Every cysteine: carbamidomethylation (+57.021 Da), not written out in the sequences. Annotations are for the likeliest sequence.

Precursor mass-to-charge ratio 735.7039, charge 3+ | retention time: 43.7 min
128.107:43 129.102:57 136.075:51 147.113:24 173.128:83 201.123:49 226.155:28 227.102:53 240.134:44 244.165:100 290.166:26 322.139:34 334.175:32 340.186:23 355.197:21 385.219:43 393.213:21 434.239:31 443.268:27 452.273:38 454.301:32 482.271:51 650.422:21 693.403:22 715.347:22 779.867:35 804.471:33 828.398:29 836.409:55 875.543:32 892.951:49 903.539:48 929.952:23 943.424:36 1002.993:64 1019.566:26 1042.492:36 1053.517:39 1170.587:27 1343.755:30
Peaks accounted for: 129.102 -> y1-H2O, 136.075 -> Y immonium, 147.113 -> y1, 173.128 -> a2, 201.123 -> b2, 240.134 -> b3-H2O, 322.139 -> internal-TGY, 334.175 -> internal-GYL, 434.239 -> y3, 715.347 -> y11 2+, 779.867 -> y12 2+, 828.398 -> y6, 836.409 -> y13 2+, 892.951 -> y14 2+, 943.424 -> y7, 1002.993 -> y16 2+, 1042.492 -> y8, 1053.517 -> y17 2+, 1170.587 -> y9
Potential peptides:
1) VTGYLIEMQKVDQHEWTK (high)
Elemental formula: C99H153N25O30S
Calculated mass: 2204.0936 Da
Precursor error: -1.7 ppm
Matched intensity: 52%
Protein match: Titin (TTN, Q8WZ42)
Organism: Homo sapiens
Apparently also in the isolation window: RVEPPPKVPELPEKPAPEEVAPVPIPK (4+, m/z 735.67): 244.165 -> y2, 385.219 -> b3, 454.301 -> y4, 482.271 -> b4, 650.422 -> y6, 804.471 -> b7, 903.539 -> b8, 1343.755 -> y13

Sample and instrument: Derived from Homo sapiens. Recorded for this sample: material: right atrium biopsy; clinical group: mitral valve regurgitation; fraction: 3. Protein cleavage by trypsin. How were the spectra acquired? On Q Exactive, using HCD.